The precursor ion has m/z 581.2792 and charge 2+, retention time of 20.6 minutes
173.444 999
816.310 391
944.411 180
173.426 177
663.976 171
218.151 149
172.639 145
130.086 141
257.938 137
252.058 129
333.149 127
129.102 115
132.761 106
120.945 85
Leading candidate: NADRDEDKAK
Reliability: about even, 60%
Observed mass: 1160.544 Da
Peak identities: y1-H2O at 129.10 | y1-NH3 at 130.09 | y2 at 218.15 | b7 at 816.31 | b8 at 944.41

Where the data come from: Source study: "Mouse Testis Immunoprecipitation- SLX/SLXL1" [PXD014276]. The sample analysed here came from Mus musculus. Immunoprecipitation of SLX/SLXL1 from mouse testis lysate followed by mass spectrometry. Testes from wild type, Slx knockout, Slxl1 knockout and double knockout males were compared to identify interacting proteins. Experimental condition: material: testis lysate; treatment: SLX/SLXL1 antibody immunoprecipitation. Proteins were proteolysed with trypsin. Fragmentation method: HCD.